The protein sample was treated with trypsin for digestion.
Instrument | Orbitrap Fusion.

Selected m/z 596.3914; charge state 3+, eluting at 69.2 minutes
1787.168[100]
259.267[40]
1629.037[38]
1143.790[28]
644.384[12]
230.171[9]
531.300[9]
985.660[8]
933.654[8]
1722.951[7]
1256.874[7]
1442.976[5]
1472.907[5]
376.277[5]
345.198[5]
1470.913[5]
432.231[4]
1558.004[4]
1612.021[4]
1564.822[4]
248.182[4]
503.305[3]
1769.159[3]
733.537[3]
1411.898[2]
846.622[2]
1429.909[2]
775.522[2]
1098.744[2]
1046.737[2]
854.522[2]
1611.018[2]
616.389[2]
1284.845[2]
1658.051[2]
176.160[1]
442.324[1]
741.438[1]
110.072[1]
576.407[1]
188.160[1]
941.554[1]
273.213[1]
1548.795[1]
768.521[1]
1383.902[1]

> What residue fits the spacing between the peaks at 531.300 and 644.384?
The residue matching the gap of 113.084 is leucine or isoleucine (L/I), residue mass 113.084.

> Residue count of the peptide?
Peptide length = 10 residues.

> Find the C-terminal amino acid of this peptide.
Lysine, K.

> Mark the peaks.
376.277  y1
733.537  y2
846.622  y3
933.654  y4
1046.737  y5
1143.790  y6
1256.874  y7
1442.976  y9
345.198  b1
432.231  b2
531.300  b3
644.384  b4
741.438  b5
854.522  b6
941.554  b7
1411.898  b9
503.305  a3
616.389  a4
1383.902  a9
1787.168  p
768.521  internal-PISLK(tmt)
230.171  intact tag

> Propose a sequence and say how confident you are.
(tmt)-DSVLPISLK(tmt)K(tmt)
Match confidence: 0.99

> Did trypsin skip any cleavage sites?
No cut occurred after K9, so the count is 1.

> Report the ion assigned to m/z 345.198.
Peak at m/z 345.198, assigned b1: the first residue (D), charge 1+.